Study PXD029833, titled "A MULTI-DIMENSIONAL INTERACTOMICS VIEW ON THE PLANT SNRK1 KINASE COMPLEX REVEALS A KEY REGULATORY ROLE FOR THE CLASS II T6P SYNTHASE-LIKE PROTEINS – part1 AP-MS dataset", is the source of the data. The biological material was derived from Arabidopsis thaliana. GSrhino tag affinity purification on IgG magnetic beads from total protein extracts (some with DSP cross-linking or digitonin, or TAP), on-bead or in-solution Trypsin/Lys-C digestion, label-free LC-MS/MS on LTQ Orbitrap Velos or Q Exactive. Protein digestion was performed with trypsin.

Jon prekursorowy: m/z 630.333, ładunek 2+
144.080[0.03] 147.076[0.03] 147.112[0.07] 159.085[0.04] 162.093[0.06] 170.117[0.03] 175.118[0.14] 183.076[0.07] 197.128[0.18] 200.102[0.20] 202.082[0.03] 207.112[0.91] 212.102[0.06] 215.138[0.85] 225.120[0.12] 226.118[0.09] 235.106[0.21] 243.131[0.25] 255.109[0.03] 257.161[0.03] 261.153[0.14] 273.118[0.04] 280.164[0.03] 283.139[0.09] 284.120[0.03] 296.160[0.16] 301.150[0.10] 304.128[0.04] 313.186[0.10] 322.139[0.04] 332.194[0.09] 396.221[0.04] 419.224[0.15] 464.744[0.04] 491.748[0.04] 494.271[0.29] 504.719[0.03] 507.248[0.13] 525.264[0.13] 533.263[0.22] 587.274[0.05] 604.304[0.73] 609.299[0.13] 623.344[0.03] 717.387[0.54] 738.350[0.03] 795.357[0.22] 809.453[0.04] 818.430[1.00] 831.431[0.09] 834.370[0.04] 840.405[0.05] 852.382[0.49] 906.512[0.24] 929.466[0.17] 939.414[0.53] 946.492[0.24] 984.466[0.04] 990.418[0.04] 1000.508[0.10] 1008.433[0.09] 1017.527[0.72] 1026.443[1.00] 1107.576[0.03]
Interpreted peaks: y1 at 147.112; y2 at 261.153; y3 at 332.194; y4 at 419.224; y5 at 533.263; y6 at 604.304; y7 at 717.387; y8 at 818.430; y9 at 946.492; y10 at 1017.527; b2 at 243.131; y6-NH3 at 587.274; y9-NH3 at 929.466; y9-H2O^2+ at 464.744; y10-NH3 at 1000.508; b2-H2O at 225.120; b3-H2O at 296.160; b5-H2O at 525.264; a2 at 215.138; internal AQ at 200.102; internal NS at 202.082; internal ANS-H2O at 255.109; internal ANS at 273.118; internal AQT-H2O at 283.139; internal AQT at 301.150; internal IAQ at 313.186
Possible identities:
1. EIAQTIANSANK, 99%
Molecular formula: C52H90N16O20; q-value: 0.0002; Observed mass: 1258.651 Da
Likely interfering peptide: SFSSGGEDGYVR (2+), giving y1 at 175.118; b2 at 235.106; b3 at 322.139; y4 at 494.271; y5 at 609.299; y7 at 795.357; y8 at 852.382; y9 at 939.414; y10 at 1026.443